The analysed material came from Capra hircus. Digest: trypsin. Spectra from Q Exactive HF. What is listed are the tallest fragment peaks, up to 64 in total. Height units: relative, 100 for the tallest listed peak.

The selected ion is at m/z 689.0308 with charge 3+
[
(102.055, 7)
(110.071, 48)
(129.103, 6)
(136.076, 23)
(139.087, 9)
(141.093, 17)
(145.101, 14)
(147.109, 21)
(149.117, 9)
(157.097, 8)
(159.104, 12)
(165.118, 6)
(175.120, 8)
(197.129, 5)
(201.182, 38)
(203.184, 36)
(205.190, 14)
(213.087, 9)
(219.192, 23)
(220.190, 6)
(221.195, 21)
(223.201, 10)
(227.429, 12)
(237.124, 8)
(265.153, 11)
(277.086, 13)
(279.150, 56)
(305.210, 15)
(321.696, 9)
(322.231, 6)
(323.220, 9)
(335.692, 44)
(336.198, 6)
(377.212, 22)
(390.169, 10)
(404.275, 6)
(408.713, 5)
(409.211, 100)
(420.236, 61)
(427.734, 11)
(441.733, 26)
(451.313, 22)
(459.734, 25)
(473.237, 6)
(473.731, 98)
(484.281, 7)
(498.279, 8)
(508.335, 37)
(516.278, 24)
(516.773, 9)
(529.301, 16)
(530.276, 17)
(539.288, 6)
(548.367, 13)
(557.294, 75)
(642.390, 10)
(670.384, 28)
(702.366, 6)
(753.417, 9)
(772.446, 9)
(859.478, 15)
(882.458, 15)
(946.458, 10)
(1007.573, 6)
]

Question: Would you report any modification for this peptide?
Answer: Yes - an iTRAQ 8-plex tag on the N-terminus, oxidation on M4 and an iTRAQ 8-plex tag on K12.

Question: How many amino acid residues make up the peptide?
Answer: Residue count: 12.

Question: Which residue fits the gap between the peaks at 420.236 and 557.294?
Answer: They sit 137.058 apart, and that matches histidine (H) (residue mass 137.059).

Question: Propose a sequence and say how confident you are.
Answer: [+304.2054]-DHIM[+15.9949]EIFSTYGK[+304.2054]
Match confidence: very strong, 99%

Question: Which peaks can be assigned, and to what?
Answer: 102.055 is imm(E) | 110.071 is imm(H) | 136.076 is imm(Y) | 279.150 is b2++ | 305.210 is intact tag | 335.692 is b3++ | 336.198 is y3++ | 390.169 is IM[+15.9949]E internal | 409.211 is b4++ | 420.236 is b1 | 451.313 is y1 | 473.731 is b5++ | 508.335 is y2 | 529.301 is a2 | 530.276 is b6++ | 539.288 is b2-H2O | 557.294 is b2 | 642.390 is a3 | 670.384 is b3 | 753.417 is b4-CH4SO | 772.446 is y4 | 859.478 is y5 | 882.458 is b5-CH4SO | 946.458 is b5